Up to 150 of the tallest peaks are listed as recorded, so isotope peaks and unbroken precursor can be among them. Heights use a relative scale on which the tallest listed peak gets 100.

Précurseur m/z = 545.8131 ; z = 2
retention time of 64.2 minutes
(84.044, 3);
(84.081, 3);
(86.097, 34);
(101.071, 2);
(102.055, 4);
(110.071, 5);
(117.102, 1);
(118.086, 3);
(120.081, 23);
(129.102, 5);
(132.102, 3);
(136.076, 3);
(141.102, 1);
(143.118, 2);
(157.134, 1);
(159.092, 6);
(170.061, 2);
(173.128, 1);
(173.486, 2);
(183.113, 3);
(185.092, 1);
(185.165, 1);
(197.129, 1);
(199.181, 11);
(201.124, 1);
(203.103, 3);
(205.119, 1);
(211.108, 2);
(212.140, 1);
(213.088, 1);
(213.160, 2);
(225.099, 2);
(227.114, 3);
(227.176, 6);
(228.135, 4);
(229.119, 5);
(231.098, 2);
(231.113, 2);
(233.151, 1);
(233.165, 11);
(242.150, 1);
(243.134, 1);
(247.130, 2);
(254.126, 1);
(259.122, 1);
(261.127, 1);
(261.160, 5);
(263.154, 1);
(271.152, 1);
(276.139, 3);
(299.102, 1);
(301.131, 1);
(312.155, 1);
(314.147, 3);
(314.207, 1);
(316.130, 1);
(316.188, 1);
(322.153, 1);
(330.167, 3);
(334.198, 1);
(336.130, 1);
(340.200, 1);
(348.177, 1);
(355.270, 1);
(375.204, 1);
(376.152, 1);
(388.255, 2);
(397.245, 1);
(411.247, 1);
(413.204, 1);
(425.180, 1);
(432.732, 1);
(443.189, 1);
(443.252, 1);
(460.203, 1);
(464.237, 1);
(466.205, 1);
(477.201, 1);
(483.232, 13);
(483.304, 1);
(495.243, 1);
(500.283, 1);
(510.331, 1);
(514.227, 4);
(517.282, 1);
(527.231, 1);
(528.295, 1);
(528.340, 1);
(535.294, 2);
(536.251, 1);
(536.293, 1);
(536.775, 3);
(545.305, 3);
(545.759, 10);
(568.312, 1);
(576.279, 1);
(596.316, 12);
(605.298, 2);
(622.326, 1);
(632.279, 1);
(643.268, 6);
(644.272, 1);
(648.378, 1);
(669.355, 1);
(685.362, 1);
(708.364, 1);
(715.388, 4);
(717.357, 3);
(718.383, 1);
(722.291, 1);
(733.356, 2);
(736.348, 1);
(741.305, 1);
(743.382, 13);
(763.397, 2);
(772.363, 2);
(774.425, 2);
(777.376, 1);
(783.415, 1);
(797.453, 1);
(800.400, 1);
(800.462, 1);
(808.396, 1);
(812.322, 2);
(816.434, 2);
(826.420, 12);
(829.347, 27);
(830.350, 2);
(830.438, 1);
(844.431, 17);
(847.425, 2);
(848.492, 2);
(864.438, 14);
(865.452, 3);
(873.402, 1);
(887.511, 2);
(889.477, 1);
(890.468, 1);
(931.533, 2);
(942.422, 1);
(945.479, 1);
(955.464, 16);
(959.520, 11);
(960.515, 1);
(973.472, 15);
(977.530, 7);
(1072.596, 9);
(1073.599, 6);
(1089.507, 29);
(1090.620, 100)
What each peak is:
132.102  y1
388.255  y3
535.294  y4
648.378  y5
763.397  y6
864.438  y7
432.732  y7++
977.530  y8
227.176  b2
443.252  b4
959.520  b8
242.150  y2-H2O
243.134  y2-NH3
517.282  y4-H2O
847.425  y7-NH3
685.362  b6-H2O
199.181  a2
931.533  a8
1090.620  precursor
84.044  imm(Q-NH3)
84.081  imm(K-NH3)
86.097  imm(L/I)
101.071  imm(Q)
536.293  y4 isotope
960.515  b8 isotope
Best match: LLTDIM(+15.99)KQL [99%]
Elemental formula: C48H87N11O15S
Monoisotopic mass: 1089.6104 Da
Share of listed intensity explained: 35%
Cleavages seen: 7 of 8
From protein: Zinc finger FYVE domain-containing protein 26 (ZFYVE26, Q68DK2)
Position in protein: 1974-1982
Order taken from the database: K7-Q8
Probably co-isolated: FLWEAESHA/2 at m/z 545.25, with y2 227.114, b2 261.160, y3 314.147, y4 443.189, y5 514.227, b4 576.279, y6 643.268, y7 829.347

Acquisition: The sample was prepared from Homo sapiens. Sample details: run type: fraction series; strain: SK-N-MC expressing HLA-A*02:01; material: cells; health: Ewing sarcoma; treatment: untreated; extract: HLA class I peptides (bb7.2 immunoprecipitation); fraction: 2. Protease digestion: not performed. The data come from Orbitrap Fusion.